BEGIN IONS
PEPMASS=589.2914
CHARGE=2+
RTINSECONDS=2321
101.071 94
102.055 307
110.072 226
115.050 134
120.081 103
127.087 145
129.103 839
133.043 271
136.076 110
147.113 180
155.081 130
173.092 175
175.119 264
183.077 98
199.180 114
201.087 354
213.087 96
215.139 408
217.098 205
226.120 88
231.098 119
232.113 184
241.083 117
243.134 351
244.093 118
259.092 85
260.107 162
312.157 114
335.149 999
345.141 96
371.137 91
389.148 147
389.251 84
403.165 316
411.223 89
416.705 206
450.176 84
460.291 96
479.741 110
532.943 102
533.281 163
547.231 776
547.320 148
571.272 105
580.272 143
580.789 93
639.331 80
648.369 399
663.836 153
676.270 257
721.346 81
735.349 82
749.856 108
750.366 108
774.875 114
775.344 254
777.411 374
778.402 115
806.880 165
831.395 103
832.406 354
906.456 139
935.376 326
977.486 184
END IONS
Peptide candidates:
1) EAAEETSALTR (99%)
Chemical formula: C47H80N14O21 | Calculated mass: 1176.5622 Da | Error: +5.1 ppm | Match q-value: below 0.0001 | Protein: F-box only protein 4 (Fbxo4, Q8CHQ0)
Fragment matches:
y1 175.119
y3 389.251
y4 460.291
y5 547.320
y6 648.369
y7 777.411
y8 906.456
y9 977.486
b2 201.087
b2-H2O 183.077
a1 102.055
a2 173.092

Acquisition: Sample organism: Mus musculus. The sample: genotype: wild type; health: healthy. Proteins were cut into peptides with trypsin. Instrument: Q Exactive HF-X; fragmentation: HCD.